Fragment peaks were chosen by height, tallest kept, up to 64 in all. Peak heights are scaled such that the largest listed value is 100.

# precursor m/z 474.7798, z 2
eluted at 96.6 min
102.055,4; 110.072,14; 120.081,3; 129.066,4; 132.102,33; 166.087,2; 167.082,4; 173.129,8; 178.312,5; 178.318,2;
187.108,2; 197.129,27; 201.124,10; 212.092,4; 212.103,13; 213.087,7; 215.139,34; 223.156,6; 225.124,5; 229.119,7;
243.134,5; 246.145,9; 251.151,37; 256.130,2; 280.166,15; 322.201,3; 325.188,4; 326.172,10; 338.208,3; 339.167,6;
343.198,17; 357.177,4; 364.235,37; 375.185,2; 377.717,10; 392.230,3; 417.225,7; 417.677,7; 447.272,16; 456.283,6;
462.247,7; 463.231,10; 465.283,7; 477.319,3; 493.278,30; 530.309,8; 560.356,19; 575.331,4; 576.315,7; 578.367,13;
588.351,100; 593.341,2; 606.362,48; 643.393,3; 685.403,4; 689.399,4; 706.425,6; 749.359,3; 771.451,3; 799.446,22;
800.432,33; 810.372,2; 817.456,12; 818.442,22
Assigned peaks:
132.102  y1
246.145  y2
343.198  y3
456.283  y4
593.341  y5
706.425  y6
243.134  b2
493.278  b4
606.362  b5
817.456  b7
229.119  y2-NH3
325.188  y3-H2O
326.172  y3-NH3
576.315  y5-NH3
689.399  y6-NH3
225.124  b2-H2O
338.208  b3-H2O
588.351  b5-H2O
685.403  b6-H2O
799.446  b7-H2O
800.432  b7-NH3
102.055  a1
215.139  a2
465.283  a4
578.367  a5
212.103  int(PN)
223.156  int(LH-CO)
251.151  int(LH)
364.235  int(ILH)
462.247  int(HLPN)
477.319  int(ILHL)
110.072  H immonium
Rank 1: EILHLPNL
Certainty: secure
Mods: none | Chemical formula: C44H73N11O12 | Calculated mass: 947.5440 Da | Precursor error: +1.1 ppm | Cleavages seen: 6 of 7 | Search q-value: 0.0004 | Protein match: Immunoglobulin G-binding protein A (spa, P38507) | Organism: Staphylococcus aureus

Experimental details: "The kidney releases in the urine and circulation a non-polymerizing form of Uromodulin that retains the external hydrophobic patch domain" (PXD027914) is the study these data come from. The sample is from Homo sapiens. The sample: method: Orbitrap Fusion Lumos, chymotrypsin digest, EThcD. The protease used was chymotrypsin. Fragmentation method: HCD.